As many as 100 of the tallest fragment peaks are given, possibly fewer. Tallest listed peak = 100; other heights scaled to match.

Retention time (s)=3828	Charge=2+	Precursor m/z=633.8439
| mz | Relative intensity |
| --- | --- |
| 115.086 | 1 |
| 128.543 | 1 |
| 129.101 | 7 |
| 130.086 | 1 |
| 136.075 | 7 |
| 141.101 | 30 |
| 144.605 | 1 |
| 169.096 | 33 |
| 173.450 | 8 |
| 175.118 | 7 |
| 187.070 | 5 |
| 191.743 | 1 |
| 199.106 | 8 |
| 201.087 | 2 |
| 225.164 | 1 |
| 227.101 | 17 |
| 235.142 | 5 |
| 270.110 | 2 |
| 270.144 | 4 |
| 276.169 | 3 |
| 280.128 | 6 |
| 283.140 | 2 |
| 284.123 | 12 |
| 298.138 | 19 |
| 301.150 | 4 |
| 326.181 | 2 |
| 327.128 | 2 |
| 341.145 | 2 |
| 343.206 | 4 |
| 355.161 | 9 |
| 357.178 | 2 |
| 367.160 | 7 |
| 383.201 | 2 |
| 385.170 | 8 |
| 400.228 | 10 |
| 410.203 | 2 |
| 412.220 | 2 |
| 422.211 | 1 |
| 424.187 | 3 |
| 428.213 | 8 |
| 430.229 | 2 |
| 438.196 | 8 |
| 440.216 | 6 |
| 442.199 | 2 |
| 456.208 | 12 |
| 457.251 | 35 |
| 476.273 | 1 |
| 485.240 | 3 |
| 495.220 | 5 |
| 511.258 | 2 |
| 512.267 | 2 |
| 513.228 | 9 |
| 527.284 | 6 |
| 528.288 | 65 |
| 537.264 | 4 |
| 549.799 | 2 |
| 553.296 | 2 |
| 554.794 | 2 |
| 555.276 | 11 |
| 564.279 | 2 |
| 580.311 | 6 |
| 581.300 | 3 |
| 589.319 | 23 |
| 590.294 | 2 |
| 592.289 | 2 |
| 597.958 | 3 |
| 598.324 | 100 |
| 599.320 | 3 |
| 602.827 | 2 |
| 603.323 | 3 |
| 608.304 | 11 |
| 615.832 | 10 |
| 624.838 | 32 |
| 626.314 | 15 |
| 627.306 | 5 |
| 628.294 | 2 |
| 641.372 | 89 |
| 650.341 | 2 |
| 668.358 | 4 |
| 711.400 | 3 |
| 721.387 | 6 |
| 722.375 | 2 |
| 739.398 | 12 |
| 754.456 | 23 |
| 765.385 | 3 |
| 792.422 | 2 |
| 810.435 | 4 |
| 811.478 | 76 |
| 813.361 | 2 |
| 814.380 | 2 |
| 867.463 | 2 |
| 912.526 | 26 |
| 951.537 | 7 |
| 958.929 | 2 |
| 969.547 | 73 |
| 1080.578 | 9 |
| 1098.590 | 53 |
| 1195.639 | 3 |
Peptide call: APEGTGIIAGGPAR 0.99
PTMs: none
Theoretical neutral mass: 1265.6728 Da
Mass error: +0.4 ppm
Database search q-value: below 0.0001
From protein: Small ribosomal subunit protein uS5 (rpsE, C0CVH0)
Location: 102-115
Organism: [Clostridium] asparagiforme
Neutral mass: 1265.673 Da
Stretches of unproven order: P12-A13
Peak identities:
598.324: y(13)²⁺
641.372: y(7)
811.478: y(9)
969.547: y(11)
528.288: y(6)
1098.590: y(12)
457.251: y(5)
169.096: b(2)
624.838: p-H2O²⁺
141.101: a(2)
912.526: y(10)
589.319: y(13)-H2O²⁺
754.456: y(8)
298.138: b(3)
227.101: internal PE
626.314: b(7)
284.123: internal PEG
456.208: b(5)
739.398: b(8)
555.276: internal PEGTGI
608.304: b(7)-H2O
400.228: y(4)
513.228: b(6)
1080.578: y(12)-H2O
355.161: b(4)
428.213: a(5)
385.170: internal PEGT
199.106: internal PE-CO
438.196: b(5)-H2O
175.118: y(1)
951.537: y(11)-H2O
721.387: b(8)-H2O
280.128: b(3)-H2O
495.220: b(6)-H2O
187.070: internal EG
810.435: b(9)
270.144: a(3)
343.206: y(3)
1195.639: y(13)
711.400: a(8)
792.422: b(9)-H2O
511.258: y(6)-NH3
326.181: y(3)-NH3
867.463: b(10)
383.201: y(4)-NH3
549.799: y(12)²⁺
283.140: internal AGGP
476.273: y(11)-H2O²⁺

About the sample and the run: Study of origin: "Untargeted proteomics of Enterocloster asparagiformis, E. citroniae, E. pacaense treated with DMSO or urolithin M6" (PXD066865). Experimental condition: material: cell lysate; treatment: vehicle (DMSO); time: 4 h. Digestion was done with trypsin. Instrument of acquisition: Orbitrap Fusion.